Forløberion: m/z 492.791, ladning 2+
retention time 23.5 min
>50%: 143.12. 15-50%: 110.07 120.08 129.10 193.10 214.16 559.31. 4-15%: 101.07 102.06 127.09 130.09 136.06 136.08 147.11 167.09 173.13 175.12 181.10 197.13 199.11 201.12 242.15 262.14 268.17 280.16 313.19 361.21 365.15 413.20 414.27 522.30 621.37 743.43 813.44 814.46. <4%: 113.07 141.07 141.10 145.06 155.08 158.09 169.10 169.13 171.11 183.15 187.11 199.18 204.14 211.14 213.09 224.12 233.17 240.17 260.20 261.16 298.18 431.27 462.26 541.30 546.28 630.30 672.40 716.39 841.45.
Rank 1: [Carbamidomethyl]-LAALPTVDK, strong
Molecular formula: C44H77N11O14; Calculated mass: 983.5651 Da; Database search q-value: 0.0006; Observed mass: 983.567 Da
Fragment matches: y1-18 = 129.10 | y1-17 = 130.09 | a1 = 143.12 | y1 = 147.11 | b1 = 171.11 | internal-TV-28 = 173.13 | internal-PT-18 = 181.10 | internal-LP-28 = 183.15 | internal-PT = 199.11 | internal-TV = 201.12 | internal-LP = 211.14 | a2 = 214.16 | b2 = 242.15 | y2 = 262.14 | internal-PTV-18 = 280.16 | internal-PTV = 298.18 | b3 = 313.19 | y3 = 361.21 | internal-PTVD = 413.20 | y4 = 462.26 | y5-18 = 541.30 | y5 = 559.31 | y6 = 672.40 | y7 = 743.43 | y8 = 814.46

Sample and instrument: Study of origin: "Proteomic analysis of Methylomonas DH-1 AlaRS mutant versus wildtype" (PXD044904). Taxon: Methylomonas sp. Sample conditions: strain: DH-1; material: cells; medium: nitrate mineral salts medium with 20% methane. Enzyme: trypsin. Note that the data were acquired on Q Exactive Plus with HCD fragmentation.